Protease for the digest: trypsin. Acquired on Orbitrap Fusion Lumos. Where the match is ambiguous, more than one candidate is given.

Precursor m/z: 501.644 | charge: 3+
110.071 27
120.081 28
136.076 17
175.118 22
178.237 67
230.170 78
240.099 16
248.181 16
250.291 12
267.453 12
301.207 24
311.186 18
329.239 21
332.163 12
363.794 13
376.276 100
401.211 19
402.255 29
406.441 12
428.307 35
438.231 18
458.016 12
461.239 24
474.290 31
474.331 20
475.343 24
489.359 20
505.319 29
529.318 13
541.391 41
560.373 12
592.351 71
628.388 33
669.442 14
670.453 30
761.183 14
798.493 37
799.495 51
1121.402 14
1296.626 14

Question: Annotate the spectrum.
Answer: 376.276 [y1] | 505.319 [y2] | 592.351 [y3] | 329.239 [b1] | 428.307 [b2] | 541.391 [b3] | 798.493 [b5] | 230.170 [whole tag]

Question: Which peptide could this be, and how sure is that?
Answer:
1) (tmt)-VVLQELSEK(tmt) (very high)

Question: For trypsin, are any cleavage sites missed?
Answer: No site was missed.

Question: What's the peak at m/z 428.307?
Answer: Peak at m/z 428.307, assigned b2: the first 2 residues (VV), charge 1+.